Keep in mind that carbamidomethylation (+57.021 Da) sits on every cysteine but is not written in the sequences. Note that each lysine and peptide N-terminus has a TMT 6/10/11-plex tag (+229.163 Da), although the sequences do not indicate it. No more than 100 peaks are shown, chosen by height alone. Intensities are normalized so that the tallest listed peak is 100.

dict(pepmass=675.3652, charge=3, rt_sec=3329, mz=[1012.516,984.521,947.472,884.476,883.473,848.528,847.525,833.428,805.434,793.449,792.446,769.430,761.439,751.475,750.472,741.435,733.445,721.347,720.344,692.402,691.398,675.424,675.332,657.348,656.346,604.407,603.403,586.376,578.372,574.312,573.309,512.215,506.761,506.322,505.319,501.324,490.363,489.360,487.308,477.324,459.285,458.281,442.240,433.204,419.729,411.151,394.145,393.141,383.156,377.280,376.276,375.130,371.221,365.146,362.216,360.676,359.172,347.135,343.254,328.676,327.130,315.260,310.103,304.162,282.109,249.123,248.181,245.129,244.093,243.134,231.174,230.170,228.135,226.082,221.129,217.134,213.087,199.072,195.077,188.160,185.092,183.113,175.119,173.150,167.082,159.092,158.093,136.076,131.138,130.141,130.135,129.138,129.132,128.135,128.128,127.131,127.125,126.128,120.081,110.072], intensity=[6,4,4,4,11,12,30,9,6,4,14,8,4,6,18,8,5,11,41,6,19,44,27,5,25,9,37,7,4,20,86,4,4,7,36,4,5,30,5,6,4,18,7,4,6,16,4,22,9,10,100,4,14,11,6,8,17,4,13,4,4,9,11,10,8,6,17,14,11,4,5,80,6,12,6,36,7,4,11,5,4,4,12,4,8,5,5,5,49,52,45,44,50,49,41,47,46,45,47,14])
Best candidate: IDDM(+15.99)LNETPFNLK
Certainty: very high, 99%
Modifications: oxidation on M4
Chemical formula: C84[13C]8H148N18[15N]2O28S
Intensity explained: 73%
Cleavages seen: 11 of 12
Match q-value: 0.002
From protein: N-alpha-acetyltransferase 15, NatA auxiliary subunit, putative (PF3D7_1244100, Q8I4Y9)
Protein positions: 950-962
Taxon: Plasmodium falciparum
Residues whose order the peaks leave open: E7-T8
Identified fragments: [(120.081, "Imm-F"), (126.128, "tag reporter"), (127.125, "tag reporter"), (127.131, "tag reporter"), (128.128, "tag reporter"), (128.135, "tag reporter"), (129.132, "tag reporter"), (129.138, "tag reporter"), (130.135, "tag reporter"), (130.141, "tag reporter"), (131.138, "tag reporter"), (217.134, "int. PF-CO"), (226.082, "int. NE-H2O"), (228.135, "int. LN"), (230.170, "tag ion"), (231.174, "tag ion iso1"), (244.093, "int. NE"), (245.129, "int. PF"), (315.260, "a1+"), (343.254, "b1+"), (359.172, "int. PFN"), (376.276, "y1+"), (377.280, "y1+ iso1"), (458.281, "b2+"), (459.285, "b2+ iso1"), (489.360, "y2+"), (490.363, "y2+ iso1"), (573.309, "b3+"), (574.312, "b3+ iso1"), (586.376, "y3-NH3+"), (603.403, "y3+"), (604.407, "y3+ iso1"), (656.346, "b4-CH4SO+"), (657.348, "b4-CH4SO+ iso1"), (720.344, "b4+"), (721.347, "b4+ iso1"), (733.445, "y4-NH3+"), (750.472, "y4+"), (751.475, "y4+ iso1"), (769.430, "b5-CH4SO+"), (805.434, "a5+"), (833.428, "b5+"), (847.525, "y5+"), (848.528, "y5+ iso1"), (883.473, "b6-CH4SO+"), (884.476, "b6-CH4SO+ iso1"), (947.472, "b6+"), (1012.516, "b7-CH4SO+")]

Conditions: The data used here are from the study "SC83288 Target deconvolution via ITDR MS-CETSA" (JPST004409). Organism of origin: Plasmodium falciparum. Experimental condition: run type: fraction series; material: live cells; treatment: SC83288 dose series and vehicle (DMSO); thermal challenge temperature: 37 °C; TMT channels: 10-point SC83288 concentration range and DMSO; fraction: 8. Digestion protease: trypsin. MS/MS on Q Exactive, fragmentation by HCD.